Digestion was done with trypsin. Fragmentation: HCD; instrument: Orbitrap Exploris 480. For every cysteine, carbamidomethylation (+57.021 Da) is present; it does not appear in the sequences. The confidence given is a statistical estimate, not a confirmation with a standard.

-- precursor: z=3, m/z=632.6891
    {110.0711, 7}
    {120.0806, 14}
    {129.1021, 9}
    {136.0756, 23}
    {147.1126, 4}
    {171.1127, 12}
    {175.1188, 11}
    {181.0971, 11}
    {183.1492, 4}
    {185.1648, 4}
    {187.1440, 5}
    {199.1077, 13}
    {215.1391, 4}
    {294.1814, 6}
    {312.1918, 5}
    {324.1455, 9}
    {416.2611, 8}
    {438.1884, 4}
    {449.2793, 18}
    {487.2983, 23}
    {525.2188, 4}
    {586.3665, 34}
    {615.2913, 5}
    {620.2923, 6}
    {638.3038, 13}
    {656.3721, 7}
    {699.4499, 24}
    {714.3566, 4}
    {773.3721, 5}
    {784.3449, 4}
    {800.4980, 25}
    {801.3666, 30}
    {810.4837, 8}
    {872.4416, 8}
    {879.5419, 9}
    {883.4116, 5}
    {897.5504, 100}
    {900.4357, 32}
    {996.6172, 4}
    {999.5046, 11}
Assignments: 175.12 -> y1 +R, 416.26 -> y3 +LQ, 487.30 -> y4 +A, 586.37 -> y5 +V, 699.45 -> y6 +I, 800.50 -> y7 +T, 897.55 -> y8 +P, 449.28 -> y8 2+, 996.62 -> y9 +V, 324.15 -> b2 +WH, 438.19 -> b3 +N, 525.22 -> b4 +S, 638.30 -> b5 +L, 801.37 -> b6 +Y, 900.44 -> b7 +V, 999.50 -> b8 +V, 879.54 -> y8-H2O, 620.29 -> b5-H2O, 784.34 -> b6-NH3, 883.41 -> b7-NH3, 773.37 -> a6, 872.44 -> a7, 171.11 -> internal VA, 181.10 -> internal PT-H2O, 187.14 -> internal TI-CO, 199.11 -> internal PT, 215.14 -> internal TI, 294.18 -> internal PTI-H2O, 312.19 -> internal PTI, 110.07 -> imm H, 136.08 -> imm Y
Rank 1: WHNSLYVVPTIVALQR
How sure: firm
Elemental formula: C89H138N24O22
Calculated mass: 1895.0418 Da
Mass error: +2.0 ppm
Matched intensity: 89%
Cleavages seen: 13 of 15
Residues whose order the peaks leave open: W1-H2, L14-Q15